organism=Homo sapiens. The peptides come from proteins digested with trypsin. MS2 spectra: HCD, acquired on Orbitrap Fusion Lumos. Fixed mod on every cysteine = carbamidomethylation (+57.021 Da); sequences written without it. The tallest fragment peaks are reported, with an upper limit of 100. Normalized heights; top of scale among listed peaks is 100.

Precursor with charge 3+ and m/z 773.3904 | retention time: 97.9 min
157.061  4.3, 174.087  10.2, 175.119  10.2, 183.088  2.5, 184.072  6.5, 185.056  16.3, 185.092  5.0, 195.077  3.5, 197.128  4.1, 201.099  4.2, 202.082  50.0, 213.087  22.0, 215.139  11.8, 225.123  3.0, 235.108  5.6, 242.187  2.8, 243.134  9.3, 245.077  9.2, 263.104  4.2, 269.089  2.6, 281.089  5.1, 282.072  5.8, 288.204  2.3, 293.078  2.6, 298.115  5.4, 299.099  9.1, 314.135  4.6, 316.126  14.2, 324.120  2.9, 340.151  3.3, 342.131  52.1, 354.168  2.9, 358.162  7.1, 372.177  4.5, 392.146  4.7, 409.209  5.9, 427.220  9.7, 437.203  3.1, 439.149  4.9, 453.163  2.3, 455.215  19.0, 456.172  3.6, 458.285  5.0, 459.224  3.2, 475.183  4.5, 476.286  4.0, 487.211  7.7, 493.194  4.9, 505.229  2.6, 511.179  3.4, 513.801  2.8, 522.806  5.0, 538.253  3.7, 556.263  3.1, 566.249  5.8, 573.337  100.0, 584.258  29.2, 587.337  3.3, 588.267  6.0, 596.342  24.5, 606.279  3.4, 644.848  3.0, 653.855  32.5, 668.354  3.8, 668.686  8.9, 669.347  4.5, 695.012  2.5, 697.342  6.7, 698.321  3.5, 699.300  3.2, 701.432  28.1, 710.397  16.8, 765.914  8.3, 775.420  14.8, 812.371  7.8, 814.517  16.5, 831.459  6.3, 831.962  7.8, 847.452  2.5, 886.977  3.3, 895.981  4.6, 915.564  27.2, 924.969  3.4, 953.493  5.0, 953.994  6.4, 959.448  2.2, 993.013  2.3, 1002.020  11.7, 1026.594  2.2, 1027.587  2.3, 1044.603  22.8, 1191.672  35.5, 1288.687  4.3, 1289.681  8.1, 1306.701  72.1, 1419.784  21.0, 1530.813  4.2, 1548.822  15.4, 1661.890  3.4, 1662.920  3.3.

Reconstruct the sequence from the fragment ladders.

The neutral mass is 2317.149 Da for the 3+ precursor at m/z 773.3904.

Starting from water plus a proton (19.018), the y series reads from the C-terminus:
y1 175.119: +156.101 = R
y2 288.204: +113.085 = L/I
y4 476.286: +188.082 = maybe S + T; order not shown
y5 573.337: +97.051 = P
y6 701.432: +128.095 = K
y7 814.517: +113.085 = L/I
y8 915.564: +101.047 = T
y9 1044.603: +129.039 = E
y10 1191.672: +147.069 = F
y11 1306.701: +115.029 = D
y12 1419.784: +113.083 = L/I
y13 1548.822: +129.038 = E
Going from the last y ion to the whole peptide (MH+): 769.33 = a gap of unknown composition

b series, read from the N-terminus, beginning at a proton (1.007):
b2 202.082: +201.075 = maybe N + S; order not shown
b3 316.126: +114.044 = N

Between the cleavages of b 316.126 and y 1548.822, by the precursor mass: 454.22 = a gap of unknown composition

From these steps alone: <gap 201.075>N<gap 454.22>ELDFETLKP<gap 188.082>LR. Any L could be I.

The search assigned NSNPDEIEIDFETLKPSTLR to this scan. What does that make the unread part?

NS weighs 201.075, for the gap of 201.075.
PDEI weighs 454.206, for the gap of 454.22.
ST weighs 188.080, for the gap of 188.082.
Whole peptide: calculated 2317.144 Da, measured 2317.149.

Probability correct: 0.99
Identified fragments: y5 (573.337), y11 (1306.701), internal PDE (342.131), b2 (202.082), y10 (1191.672), y11^2+ (653.855), internal PDEIE (584.258), y6 (701.432), y8 (915.564), y10^2+ (596.342), y9 (1044.603), internal PD (213.087), y12 (1419.784), internal PDEI (455.215), y12^2+ (710.397), y7 (814.517), b2-NH3 (185.056), y13 (1548.822), b3 (316.126), internal TL (215.139), y17^2+ (1002.020), y1 (175.119), a2 (174.087), internal EI (243.134), internal DE (245.077), b3-NH3 (299.099), y17^3+ isotope (668.686), y13-H2O^2+ (765.914), y11-NH3 (1289.681), y14^2+ isotope (831.962), internal DEI (358.162), internal PDEIEI (697.342), b2-H2O (184.072), y16^2+ isotope (953.994), y14^2+ (831.459), internal DF-CO (235.108), b3-H2O (298.115), internal PS (185.092), y8^2+ (458.285), y9^2+ (522.806), y16^2+ (953.493), internal DFET (493.194), internal DFE (392.146), y15^2+ (895.981), internal EIE (372.177), y11-H2O (1288.687), internal DF (263.104), y13-H2O (1530.813), internal TL-H2O (197.128), y4 (476.286), y17^3+ (668.354), internal NPDE (456.172), b5-NH3 (511.179), y10-H2O^2+ (587.337), internal DEI-H2O (340.151), y15-H2O^2+ (886.977), y11-H2O^2+ (644.848), internal EI-H2O (225.123), internal PDE-H2O (324.120), internal EIE-H2O (354.168), internal LK (242.187), y9-H2O^2+ (513.801), internal EIDF (505.229), y17-H2O^2+ (993.013), y9-NH3 (1027.587), y2 (288.204), y9-H2O (1026.594)